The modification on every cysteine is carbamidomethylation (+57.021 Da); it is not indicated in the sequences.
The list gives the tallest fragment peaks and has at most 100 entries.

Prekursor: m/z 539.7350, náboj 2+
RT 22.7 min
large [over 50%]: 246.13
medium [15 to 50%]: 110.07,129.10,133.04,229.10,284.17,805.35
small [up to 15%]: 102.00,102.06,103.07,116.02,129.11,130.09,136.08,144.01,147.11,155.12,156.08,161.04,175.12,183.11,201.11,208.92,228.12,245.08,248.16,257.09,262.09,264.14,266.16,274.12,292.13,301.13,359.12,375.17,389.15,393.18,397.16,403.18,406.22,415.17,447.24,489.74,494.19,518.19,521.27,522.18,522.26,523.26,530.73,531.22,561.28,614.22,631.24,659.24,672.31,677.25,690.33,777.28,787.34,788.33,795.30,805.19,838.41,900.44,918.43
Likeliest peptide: CLDENYHK
Chance of being right: 99%
Close rivals: none
Mods: only the fixed ones | Molecular formula: C45H67N13O16S | Monoisotopic mass: 1077.4549 Da | Error: +0.5 ppm | Intensity explained: 72% | Cleavages seen: 7 of 7 | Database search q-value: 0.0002 | Measured neutral mass: 1077.455 Da | Residues whose order the peaks leave open: none
What each peak is:
246.13	a2
805.35	y6
110.07	imm H
133.04	a1
284.17	y2
129.10	y1-H2O
266.16	y2-H2O
147.11	y1
274.12	b2
130.09	y1-NH3
690.33	y5
918.43	y7
787.34	y6-H2O
561.28	y4
389.15	b3
447.24	y3
359.12	int DEN
788.33	y6-NH3
301.13	int YH
672.31	y5-H2O
531.22	parent-NH3 2+
614.22	b5-H2O
136.08	imm Y
245.08	int DE
102.06	imm E
403.18	y6 2+
415.17	int NYH
795.30	b6
530.73	parent-H2O 2+
518.19	b4

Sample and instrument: Source species: Homo sapiens. Sample details: run type: fraction series; material: kidney cortex biopsy, pooled; fraction: gel slice 13. Digestion enzyme: trypsin. These spectra were measured on Q Exactive HF.